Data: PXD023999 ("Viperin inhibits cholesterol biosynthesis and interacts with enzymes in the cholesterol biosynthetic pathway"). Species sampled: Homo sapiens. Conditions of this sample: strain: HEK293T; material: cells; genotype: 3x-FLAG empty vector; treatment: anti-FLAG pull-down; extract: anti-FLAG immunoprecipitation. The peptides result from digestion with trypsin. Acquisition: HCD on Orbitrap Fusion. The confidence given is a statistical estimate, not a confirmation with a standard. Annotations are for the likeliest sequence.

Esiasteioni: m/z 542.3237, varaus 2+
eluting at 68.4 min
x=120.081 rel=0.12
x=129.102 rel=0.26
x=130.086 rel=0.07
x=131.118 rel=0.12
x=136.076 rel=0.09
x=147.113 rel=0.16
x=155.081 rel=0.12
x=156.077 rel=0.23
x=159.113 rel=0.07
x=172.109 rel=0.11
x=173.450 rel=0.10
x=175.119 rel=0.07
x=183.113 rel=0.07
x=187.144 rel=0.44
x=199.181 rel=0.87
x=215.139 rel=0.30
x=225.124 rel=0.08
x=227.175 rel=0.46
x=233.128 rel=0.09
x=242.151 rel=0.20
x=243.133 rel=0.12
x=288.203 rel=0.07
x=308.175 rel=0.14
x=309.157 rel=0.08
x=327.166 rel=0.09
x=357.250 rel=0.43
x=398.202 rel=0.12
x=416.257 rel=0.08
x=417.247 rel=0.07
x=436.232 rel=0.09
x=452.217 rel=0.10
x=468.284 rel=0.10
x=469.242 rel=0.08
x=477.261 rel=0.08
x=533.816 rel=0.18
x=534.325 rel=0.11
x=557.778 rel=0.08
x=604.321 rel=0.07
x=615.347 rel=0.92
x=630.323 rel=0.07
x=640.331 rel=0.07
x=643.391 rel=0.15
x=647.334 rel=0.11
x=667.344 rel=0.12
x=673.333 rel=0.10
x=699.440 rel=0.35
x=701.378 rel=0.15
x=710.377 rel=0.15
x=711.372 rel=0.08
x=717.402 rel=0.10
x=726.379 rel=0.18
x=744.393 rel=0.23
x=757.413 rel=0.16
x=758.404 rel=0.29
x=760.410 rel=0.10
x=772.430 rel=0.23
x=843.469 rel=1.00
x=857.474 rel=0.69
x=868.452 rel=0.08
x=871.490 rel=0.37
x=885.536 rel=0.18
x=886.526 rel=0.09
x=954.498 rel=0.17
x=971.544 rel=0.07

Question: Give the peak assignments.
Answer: {"y1 +K": 147.113, "y4 +QAA": 417.247, "y6 +PT": 615.347, "y6++": 308.175, "y7 +E": 744.393, "y8 +L": 857.474, "b2 +LI": 227.175, "y1-H2O": 129.102, "y1-NH3": 130.086, "y7-H2O": 726.379, "a2": 199.181, "p-NH3++": 533.816, "internal PTQ-H2O": 309.157, "internal PTQ": 327.166, "internal PTQA": 398.202, "internal PTQAA": 469.242}

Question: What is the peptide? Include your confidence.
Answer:
1. LILEPTQAAK (near certain)

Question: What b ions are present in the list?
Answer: b2.

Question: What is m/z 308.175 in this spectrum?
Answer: The ion at m/z 308.175 is y6++, corresponding to the last 6 residues (PTQAAK), charge 2+.

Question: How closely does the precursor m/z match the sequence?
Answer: That is an error of -0.7 ppm, since the calculated m/z is 542.3241.

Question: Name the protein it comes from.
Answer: Midasin (MDN1, Q9NU22), residues 5333 to 5342.